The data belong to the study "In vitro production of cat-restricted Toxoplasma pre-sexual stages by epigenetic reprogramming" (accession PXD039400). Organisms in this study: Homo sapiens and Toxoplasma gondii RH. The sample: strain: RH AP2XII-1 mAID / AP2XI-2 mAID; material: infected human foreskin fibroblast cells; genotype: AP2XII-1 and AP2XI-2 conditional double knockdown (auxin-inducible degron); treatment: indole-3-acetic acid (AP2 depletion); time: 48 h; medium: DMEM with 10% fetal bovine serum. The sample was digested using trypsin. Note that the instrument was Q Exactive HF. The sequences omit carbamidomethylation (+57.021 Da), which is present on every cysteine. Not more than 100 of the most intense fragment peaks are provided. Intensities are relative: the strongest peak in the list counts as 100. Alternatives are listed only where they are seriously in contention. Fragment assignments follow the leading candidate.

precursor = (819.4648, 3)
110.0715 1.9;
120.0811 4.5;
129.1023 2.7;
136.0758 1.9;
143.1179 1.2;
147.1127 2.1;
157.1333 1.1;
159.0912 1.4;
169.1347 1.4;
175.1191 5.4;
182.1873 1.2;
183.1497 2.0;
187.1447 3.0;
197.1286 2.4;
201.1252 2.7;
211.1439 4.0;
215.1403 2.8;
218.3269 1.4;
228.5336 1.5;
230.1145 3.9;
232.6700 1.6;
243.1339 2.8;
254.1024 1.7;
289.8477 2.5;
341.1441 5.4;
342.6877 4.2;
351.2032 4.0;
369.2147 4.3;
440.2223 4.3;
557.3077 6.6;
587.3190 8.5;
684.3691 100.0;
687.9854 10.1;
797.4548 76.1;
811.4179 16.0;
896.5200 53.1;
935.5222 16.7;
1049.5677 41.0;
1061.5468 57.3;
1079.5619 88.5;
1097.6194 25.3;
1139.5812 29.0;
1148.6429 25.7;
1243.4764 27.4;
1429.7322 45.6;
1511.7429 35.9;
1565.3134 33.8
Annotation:
175.1191	y1 +R
587.3190	y5
684.3691	y6 +P
342.6877	y6++
797.4548	y7 +I
896.5200	y8 +V
440.2223	b6++
1079.5619	b8 +LS
935.5222	b16++
1061.5468	b8-H2O
169.1347	int(PV-CO)
183.1497	int(PL-CO)
197.1286	int(PV)
201.1252	int(LS)
211.1439	int(PL)
369.2147	int(SPLA)
120.0811	immonium F
159.0912	immonium W
Rank 1: LRPFFW(diox)LSPLASLVIPPVTDR
Reliability: very low